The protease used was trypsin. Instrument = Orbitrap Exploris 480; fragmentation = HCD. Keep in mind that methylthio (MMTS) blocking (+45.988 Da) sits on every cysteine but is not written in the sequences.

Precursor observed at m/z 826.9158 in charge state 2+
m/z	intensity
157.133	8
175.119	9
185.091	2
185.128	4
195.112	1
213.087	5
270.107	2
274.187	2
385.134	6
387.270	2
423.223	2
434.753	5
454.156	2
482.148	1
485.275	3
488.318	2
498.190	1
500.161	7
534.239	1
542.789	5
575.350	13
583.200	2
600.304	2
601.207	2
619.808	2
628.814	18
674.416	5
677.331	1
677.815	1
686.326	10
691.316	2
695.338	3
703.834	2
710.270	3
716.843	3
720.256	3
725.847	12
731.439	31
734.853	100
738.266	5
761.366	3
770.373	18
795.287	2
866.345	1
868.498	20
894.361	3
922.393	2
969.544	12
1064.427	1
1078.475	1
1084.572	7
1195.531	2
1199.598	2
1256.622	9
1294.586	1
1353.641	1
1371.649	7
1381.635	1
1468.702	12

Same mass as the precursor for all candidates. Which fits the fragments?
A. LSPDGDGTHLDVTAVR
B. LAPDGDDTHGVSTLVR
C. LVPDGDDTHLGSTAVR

Choice B (LAPDGDDTHGVSTLVR).

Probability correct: 0.99
Fragment ions: 175.119 [y1] | 274.187 [y2] | 387.270 [y3] | 488.318 [y4] | 575.350 [y5] | 674.416 [y6] | 731.439 [y7] | 868.498 [y8] | 434.753 [y8(2+)] | 969.544 [y9] | 485.275 [y9(2+)] | 1084.572 [y10] | 542.789 [y10(2+)] | 1199.598 [y11] | 600.304 [y11(2+)] | 1256.622 [y12] | 628.814 [y12(2+)] | 1371.649 [y13] | 686.326 [y13(2+)] | 1468.702 [y14] | 734.853 [y14(2+)] | 770.373 [y15(2+)] | 185.128 [b2] | 922.393 [b9] | 1078.475 [b11] | 619.808 [y12-H2O(2+)] | 1353.641 [y13-H2O] | 677.815 [y13-NH3(2+)] | 725.847 [y14-H2O(2+)] | 761.366 [y15-H2O(2+)] | 157.133 [a2] | 185.091 [int. PD-CO] | 213.087 [int. PD] | 270.107 [int. PDG] | 385.134 [int. PDGD] | 500.161 [int. PDGDD] | 601.207 [int. PDGDDT]